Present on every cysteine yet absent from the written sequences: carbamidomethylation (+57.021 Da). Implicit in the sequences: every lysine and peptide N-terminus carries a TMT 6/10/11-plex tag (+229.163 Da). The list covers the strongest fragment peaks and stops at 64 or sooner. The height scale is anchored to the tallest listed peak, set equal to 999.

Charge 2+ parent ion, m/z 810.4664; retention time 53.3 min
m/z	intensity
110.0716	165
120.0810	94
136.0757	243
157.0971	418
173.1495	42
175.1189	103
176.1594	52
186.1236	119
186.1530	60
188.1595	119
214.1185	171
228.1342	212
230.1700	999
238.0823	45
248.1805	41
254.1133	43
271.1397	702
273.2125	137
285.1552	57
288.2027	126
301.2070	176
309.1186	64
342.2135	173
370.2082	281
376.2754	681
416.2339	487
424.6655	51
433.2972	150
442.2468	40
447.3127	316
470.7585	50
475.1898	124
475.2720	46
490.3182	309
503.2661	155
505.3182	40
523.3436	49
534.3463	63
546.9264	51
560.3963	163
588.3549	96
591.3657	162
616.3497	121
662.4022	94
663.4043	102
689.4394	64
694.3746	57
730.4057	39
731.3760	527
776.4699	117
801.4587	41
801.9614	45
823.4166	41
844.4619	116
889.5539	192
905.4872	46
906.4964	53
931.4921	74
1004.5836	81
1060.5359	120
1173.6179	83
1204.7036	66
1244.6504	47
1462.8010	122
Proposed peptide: ADSLDLSELAK
ID confidence: high
PTMs: only the fixed ones
Calculated mass: 1618.9183 Da
Backbone bonds with an ion: 10 of 10
Observed mass: 1618.918 Da
Ion assignments: y1 +K = 376.2754 | y2 +A = 447.3127 | y3 +L = 560.3963 | y4 +E = 689.4394 | y5 +S = 776.4699 | y6 +L = 889.5539 | y7 +D = 1004.5836 | y9 +SL = 1204.7036 | b1 +A = 301.2070 | b2 +D = 416.2339 | b3 +S = 503.2661 | b4 +L = 616.3497 | b5 +D = 731.3760 | b6 +L = 844.4619 | b7 +S = 931.4921 | b8 +E = 1060.5359 | b9 +L = 1173.6179 | b10 +A = 1244.6504 | a1 = 273.2125 | a3 = 475.2720 | a4 = 588.3549 | precursor-H2O++ = 801.4587 | tag ion = 230.1700 | precursor-H2O++ M+1 = 801.9614

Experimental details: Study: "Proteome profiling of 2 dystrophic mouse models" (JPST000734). The analysed material came from Mus musculus. Conditions of this sample: strain: C57BL/6 background; material: tibialis anterior muscle; health: mixed: healthy and Duchenne muscular dystrophy models; time: 16 weeks of age; multiplexed genotypes: wild type, mdx, mdx52 (3 mice each); fraction: IEF fraction 14. Digestion protease: trypsin. Mass spectrometer Q Exactive, fragmentation HCD.